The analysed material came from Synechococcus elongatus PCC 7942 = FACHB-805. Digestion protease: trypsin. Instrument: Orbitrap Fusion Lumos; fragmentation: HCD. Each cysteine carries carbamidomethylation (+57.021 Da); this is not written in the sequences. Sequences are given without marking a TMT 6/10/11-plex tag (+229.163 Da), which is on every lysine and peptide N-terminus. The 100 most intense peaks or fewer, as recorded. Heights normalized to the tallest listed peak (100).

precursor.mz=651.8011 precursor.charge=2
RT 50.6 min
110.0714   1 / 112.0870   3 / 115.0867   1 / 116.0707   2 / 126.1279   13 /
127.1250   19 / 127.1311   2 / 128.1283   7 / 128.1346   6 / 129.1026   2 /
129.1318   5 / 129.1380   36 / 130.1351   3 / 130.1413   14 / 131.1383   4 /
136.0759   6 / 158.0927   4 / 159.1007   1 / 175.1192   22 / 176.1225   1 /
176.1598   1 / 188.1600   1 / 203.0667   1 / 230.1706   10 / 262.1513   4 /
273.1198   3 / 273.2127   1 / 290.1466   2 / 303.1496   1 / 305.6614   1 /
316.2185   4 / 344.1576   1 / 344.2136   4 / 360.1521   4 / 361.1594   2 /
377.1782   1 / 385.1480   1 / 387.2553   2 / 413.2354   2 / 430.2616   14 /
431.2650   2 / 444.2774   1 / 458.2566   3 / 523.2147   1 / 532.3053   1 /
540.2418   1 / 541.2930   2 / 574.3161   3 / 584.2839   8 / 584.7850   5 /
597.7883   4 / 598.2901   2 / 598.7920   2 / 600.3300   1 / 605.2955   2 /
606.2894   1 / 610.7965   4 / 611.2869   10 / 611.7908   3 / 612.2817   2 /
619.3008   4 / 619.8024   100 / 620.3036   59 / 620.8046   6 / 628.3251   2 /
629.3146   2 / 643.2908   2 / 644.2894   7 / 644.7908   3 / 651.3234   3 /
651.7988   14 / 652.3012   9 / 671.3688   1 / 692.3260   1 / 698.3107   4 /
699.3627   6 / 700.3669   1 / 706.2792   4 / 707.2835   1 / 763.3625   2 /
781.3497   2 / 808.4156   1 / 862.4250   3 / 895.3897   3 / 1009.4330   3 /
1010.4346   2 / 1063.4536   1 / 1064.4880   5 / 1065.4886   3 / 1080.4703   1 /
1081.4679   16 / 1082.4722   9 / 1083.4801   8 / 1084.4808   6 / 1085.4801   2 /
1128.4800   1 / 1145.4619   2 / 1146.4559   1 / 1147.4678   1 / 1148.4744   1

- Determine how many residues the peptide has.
  Length: 9 residues.

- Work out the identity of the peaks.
  parent-CH4SO++ = 619.8024 | parent-CH4SO++ isotope = 620.3036 | reporter = 129.1380 | y1 = 175.1192 | reporter = 127.1250 | reporter = 130.1413 | a2 = 430.2616 | parent++ = 651.7988 | reporter = 126.1279 | tag ion = 230.1706 | parent++ isotope = 652.3012 | reporter = 128.1283 | imm Y = 136.0759 | reporter = 128.1346 | b5-CH4SO = 699.3627 | parent-CH4SO++ 2nd isotope = 620.8046 | b8-CH4SO = 1064.4880 | reporter = 129.1318 | a1 = 316.2185 | y3-NH3 = 360.1521 | y1-NH3 = 158.0927 | y6 = 698.3107 | b1 = 344.2136 | reporter = 131.1383 | b2 = 458.2566 | y2-NH3 = 273.1198 | imm R-NH3 = 112.0870 | reporter = 130.1351 | b6-CH4SO = 862.4250 | y8-CH4SO = 895.3897 | b8-CH4SO isotope = 1065.4886 | b4-CH4SO = 628.3251 | b5 = 763.3625 | a2 isotope = 431.2650 | y7-CH4SO = 781.3497 | y2 = 290.1466 | parent-NH3++ = 643.2908 | b3 = 605.2955 | b3-CH4SO = 541.2930 | reporter = 127.1311 | y4-NH3 = 523.2147 | b3 isotope = 606.2894 | b5-CH4SO isotope = 700.3669 | y3 = 377.1782 | b4 = 692.3260 | b8 = 1128.4800 | y1 isotope = 176.1225 | y4 = 540.2418

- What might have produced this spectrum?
  NNM[Oxidation]SAYSDR
Estimated probability: 99%

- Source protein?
  Cytochrome C6-2 (Synpcc7942_2542, Q31K47), residues 83 to 91.

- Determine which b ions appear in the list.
  b1, b2, b3, b4, b5 and b8.

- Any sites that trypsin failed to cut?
  None were missed.

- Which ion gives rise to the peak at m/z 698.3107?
  The ion y6 accounts for m/z 698.3107: the last 6 residues (SAYSDR), charge 1+.